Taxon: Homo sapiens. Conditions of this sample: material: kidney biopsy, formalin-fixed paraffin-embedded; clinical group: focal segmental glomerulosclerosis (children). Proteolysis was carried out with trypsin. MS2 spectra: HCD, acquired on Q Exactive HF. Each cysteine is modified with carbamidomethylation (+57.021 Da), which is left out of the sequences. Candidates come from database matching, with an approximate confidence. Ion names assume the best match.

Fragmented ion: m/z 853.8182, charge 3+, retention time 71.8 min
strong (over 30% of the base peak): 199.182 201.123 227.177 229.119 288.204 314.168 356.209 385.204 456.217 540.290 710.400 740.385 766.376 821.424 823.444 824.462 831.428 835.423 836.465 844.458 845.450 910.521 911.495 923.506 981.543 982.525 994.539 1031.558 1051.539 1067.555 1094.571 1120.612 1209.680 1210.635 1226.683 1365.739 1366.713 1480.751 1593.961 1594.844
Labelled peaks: 288.204 [y2]; 540.290 [y4]; 710.400 [y6]; 910.521 [y8]; 981.543 [y9]; 1209.680 [y11]; 1365.739 [y13]; 1480.751 [y14]; 1031.558 [y20²⁺]; 227.177 [b2]; 740.385 [b8]; 845.450 [y16-NH3²⁺]; 994.539 [y19-NH3²⁺]; 836.465 [b9-NH3]; 199.182 [a2]; 201.123 [int SI]; 229.119 [int ID]
Plausible peptides:
- ILEAAGGQIIIDGVDIASIGLHDLR [90%]
Elemental formula: C113H191N31O36 | Mass error: +10.1 ppm | Intensity explained: 52% | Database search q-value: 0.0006 | From protein: ATP-binding cassette sub-family C member 2 (ABCC2, Q92887) | Residues: 1350-1374 | Measured neutral mass: 2558.433 Da | Residues the ladder does not order: E3-A5, G6-Q8, G13-V14, D15-I16, S18-I19, G20-L21, H22-D23, L24-R25